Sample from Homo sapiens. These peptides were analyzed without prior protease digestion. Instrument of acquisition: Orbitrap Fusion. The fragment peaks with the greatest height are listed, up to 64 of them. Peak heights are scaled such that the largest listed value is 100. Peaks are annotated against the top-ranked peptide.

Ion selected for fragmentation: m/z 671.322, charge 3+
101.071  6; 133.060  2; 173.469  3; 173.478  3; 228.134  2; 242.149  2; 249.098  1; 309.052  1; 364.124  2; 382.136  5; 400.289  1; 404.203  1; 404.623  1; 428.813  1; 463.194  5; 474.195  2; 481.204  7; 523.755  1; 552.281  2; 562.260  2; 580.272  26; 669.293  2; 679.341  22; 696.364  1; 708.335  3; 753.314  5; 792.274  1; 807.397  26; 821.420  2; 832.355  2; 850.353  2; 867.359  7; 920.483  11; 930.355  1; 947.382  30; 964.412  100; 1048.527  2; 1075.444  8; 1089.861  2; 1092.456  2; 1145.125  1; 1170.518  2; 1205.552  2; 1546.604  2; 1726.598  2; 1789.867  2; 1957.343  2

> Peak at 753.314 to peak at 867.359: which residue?
Subtraction gives 114.045, which matches the residue mass of asparagine (N) (114.043).

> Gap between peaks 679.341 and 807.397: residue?
The distance between the peaks is 128.056, which fits the residue mass of glutamine (Q), 128.059.

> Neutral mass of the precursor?
The neutral mass is 2010.944 Da, from (m/z − 1.00728) × 3.

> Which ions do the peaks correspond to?
y1 +N (133.060); y6 (753.314); y7 +N (867.359); y8 +P (964.412); y10 +LQ (1205.552); b3 +EHD (382.136); b4 +V (481.204); b5 +V (580.272); b6 +V (679.341); b7 +Q (807.397); b7^2+ (404.203); b8 +L (920.483); y8-NH3 (947.382); y8-NH3^2+ (474.195); y9-NH3 (1075.444); y12-NH3^2+ (708.335); b2-H2O (249.098); b3-H2O (364.124); b4-H2O (463.194); b5-H2O (562.260); a5 (552.281); VQ internal (228.134); QL internal (242.149); PNGERD internal (669.293); imm Q (101.071)

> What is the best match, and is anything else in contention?
EHDVVVQLQPNGERDYN [0.99]

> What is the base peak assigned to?
The annotation at m/z 964.412 is y8, which stands for the last 8 residues (PNGERDYN), charge 1+.